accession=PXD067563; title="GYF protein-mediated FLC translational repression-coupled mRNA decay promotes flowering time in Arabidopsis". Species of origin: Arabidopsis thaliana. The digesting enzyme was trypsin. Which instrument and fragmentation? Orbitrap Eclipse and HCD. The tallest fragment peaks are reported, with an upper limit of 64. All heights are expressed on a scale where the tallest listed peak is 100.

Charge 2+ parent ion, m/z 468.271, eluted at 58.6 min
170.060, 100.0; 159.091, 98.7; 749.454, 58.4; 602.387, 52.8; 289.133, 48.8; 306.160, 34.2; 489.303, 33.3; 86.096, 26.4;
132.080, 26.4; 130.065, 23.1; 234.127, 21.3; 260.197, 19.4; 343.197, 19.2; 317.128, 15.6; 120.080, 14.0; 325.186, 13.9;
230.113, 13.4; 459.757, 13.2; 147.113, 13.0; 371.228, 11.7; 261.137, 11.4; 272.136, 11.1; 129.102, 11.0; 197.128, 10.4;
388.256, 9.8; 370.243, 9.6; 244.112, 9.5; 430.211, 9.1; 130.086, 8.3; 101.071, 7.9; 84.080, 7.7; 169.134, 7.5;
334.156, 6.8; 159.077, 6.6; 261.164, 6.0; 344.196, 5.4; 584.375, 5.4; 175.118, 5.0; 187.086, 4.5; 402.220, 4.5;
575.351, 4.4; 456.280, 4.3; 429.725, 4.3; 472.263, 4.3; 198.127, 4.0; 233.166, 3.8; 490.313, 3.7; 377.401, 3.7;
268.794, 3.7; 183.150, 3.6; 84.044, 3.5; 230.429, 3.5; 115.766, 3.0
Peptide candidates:
1. WFLTQLK, 0.99
Modifications: none
Chemical formula: C47H70N10O10
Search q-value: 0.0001
Residues whose order the peaks leave open: none
Peak identities:
170.060, 100.0 n/a; 159.091, 98.7 imm. W; 749.454, 58.4 y6; 602.387, 52.8 y5; 289.133, 48.8 n/a; 306.160, 34.2 a2; 489.303, 33.3 y4; 86.096, 26.4 imm. L/I;
132.080, 26.4 n/a; 130.065, 23.1 n/a; 234.127, 21.3 n/a; 260.197, 19.4 y2; 343.197, 19.2 int. LTQ; 317.128, 15.6 n/a; 120.080, 14.0 imm. F; 325.186, 13.9 int. LTQ-H2O;
230.113, 13.4 int. TQ; 459.757, 13.2 p-NH3^2; 147.113, 13.0 y1; 371.228, 11.7 y3-NH3; 261.137, 11.4 n/a; 272.136, 11.1 n/a; 129.102, 11.0 y1-H2O; 197.128, 10.4 n/a;
388.256, 9.8 y3; 370.243, 9.6 y3-H2O; 244.112, 9.5 n/a; 430.211, 9.1 n/a; 130.086, 8.3 y1-NH3; 101.071, 7.9 imm. Q; 84.080, 7.7 imm. K-NH3; 169.134, 7.5 n/a;
334.156, 6.8 b2; 159.077, 6.6 n/a; 261.164, 6.0 n/a; 344.196, 5.4 n/a; 584.375, 5.4 y5-H2O; 175.118, 5.0 n/a; 187.086, 4.5 n/a; 402.220, 4.5 n/a;
575.351, 4.4 n/a; 456.280, 4.3 int. LTQL; 429.725, 4.3 n/a; 472.263, 4.3 n/a; 198.127, 4.0 n/a; 233.166, 3.8 n/a; 490.313, 3.7 n/a; 377.401, 3.7 n/a;
268.794, 3.7 n/a; 183.150, 3.6 n/a; 84.044, 3.5 imm. Q-NH3; 230.429, 3.5 n/a; 115.766, 3.0 n/a